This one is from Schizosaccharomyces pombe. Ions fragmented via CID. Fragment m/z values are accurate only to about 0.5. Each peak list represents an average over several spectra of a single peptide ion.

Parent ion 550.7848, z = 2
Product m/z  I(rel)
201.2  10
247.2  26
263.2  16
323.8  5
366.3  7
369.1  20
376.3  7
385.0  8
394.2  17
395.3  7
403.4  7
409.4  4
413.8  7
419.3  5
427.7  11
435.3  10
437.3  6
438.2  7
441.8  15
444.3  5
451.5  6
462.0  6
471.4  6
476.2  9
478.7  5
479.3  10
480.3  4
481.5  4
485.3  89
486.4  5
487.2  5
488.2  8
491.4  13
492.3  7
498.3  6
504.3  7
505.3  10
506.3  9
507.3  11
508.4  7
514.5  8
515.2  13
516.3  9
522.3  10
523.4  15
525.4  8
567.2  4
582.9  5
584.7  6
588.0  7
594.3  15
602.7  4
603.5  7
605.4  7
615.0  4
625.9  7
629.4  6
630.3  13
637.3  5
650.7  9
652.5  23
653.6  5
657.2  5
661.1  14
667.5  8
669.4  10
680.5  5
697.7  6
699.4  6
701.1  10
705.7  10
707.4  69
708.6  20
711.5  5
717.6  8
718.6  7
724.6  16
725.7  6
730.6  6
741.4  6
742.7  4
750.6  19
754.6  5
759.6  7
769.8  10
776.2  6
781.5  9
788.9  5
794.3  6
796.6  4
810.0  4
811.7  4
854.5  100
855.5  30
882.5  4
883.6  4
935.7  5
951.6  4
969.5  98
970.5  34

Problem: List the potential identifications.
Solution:
#1 IHDLDLFDI, 99%

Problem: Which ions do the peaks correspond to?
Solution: b7 = 854.5, b8 = 969.5, b8(2+) or y8-H2O(2+) = 485.3, b6 = 707.4, b8 isotope = 970.5, b7 isotope = 855.5, y2 = 247.2, b6 isotope = 708.6, y3 = 394.2, b5 = 594.3, b7(2+) = 427.7, y4 = 507.3, b4 = 479.3, b3 = 366.3

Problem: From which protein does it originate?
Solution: Vacuolar segregation protein pep7 (pep7, O13786), residues 528 to 536.

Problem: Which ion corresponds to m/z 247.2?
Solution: m/z 247.2: y2, the last 2 residues (DI), charge 1+.

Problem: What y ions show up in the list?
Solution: y2, y3 and y4.